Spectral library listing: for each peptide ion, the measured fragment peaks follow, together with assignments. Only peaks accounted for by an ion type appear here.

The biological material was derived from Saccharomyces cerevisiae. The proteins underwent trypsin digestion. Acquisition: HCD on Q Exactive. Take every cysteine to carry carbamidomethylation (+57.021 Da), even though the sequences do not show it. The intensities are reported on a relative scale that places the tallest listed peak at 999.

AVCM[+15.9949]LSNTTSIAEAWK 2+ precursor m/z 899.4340
130.086 106 y1-NH3
133.043 213 imm. C(cam)
143.118 141 a2
147.113 149 y1
159.092 355 imm. W
216.098 87 internal NT
308.072 438 internal CM[+15.9949]
331.145 395 b3
333.193 181 y2
387.170 187 internal EAW
404.229 261 y3
421.155 242 internal CM[+15.9949]L
478.182 185 b4
527.265 123 b5-CH4SO
533.275 244 y4
563.271 168 a5
591.264 227 b5
604.309 453 y5
678.296 109 b6
717.398 104 y6
804.418 162 y7
805.870 158 y14-NH3²⁺
806.369 214 y14-NH3²⁺ isotope
814.380 281 y14²⁺
867.432 202 precursor-CH4SO²⁺
890.416 110 precursor-H2O²⁺
890.927 202 precursor-NH3²⁺
905.472 315 y8
988.513 171 y9-H2O
1006.524 271 y9
1120.571 391 y10
1190.586 175 y11-NH3
1207.592 999 y11
1320.688 390 y12
1467.714 164 y13
Certainty: 0.99